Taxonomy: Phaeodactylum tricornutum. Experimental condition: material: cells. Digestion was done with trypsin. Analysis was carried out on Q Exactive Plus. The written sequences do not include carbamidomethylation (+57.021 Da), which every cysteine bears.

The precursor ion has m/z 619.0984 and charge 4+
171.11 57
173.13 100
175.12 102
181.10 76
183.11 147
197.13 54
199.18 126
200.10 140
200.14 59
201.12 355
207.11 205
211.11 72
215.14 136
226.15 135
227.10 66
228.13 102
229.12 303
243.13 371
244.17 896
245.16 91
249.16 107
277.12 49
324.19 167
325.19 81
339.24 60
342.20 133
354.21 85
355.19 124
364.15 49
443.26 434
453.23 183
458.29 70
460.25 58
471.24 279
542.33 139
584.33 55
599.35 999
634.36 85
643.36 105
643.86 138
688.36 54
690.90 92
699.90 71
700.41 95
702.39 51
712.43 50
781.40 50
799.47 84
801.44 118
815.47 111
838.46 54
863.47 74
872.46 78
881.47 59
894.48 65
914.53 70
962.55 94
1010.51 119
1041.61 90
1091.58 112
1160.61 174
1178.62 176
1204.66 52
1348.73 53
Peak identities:
mz,ion
171.11,internal-LG
200.10,internal-AQ
201.12,a2
211.11,b2-H2O
215.14,internal-IE-CO
226.15,y2-H2O
227.10,internal-PE
228.13,internal-GVA
229.12,b2
243.13,internal-IE
244.17,y2
277.12,internal-FE
324.19,b3-H2O
339.24,internal-PIK
342.20,b3
354.21,y3-H2O
355.19,y3-NH3
443.26,y4
453.23,b4-H2O
471.24,b4
542.33,y5
584.33,b5
599.35,y6
634.36,b11-H2O^2
643.36,b11^2
643.86,b11^2 M+1
690.90,b12-H2O^2
699.90,b12^2
700.41,b12^2 M+1
702.39,internal-PIKHPE
712.43,y7
799.47,y8
872.46,b15-H2O^2
881.47,b15^2
1041.61,b9-H2O
Leading candidate: EVIELPIKHPELFESLGVAQPK
Match confidence: 0.99
Modifications: none
Error: +0.7 ppm
Share of listed intensity explained: 70%
Cleavages seen: 12 of 21
Protein: AAA+ ATPase domain-containing protein (PTTT1_LOCUS20217, A0A8J9X3G6)
Location: 130-151
Species: Phaeodactylum tricornutum
Observed mass: 2472.364 Da
Residues whose order the peaks leave open: E1-V2, P6-E11, F13-E14, A19-Q20, P21-K22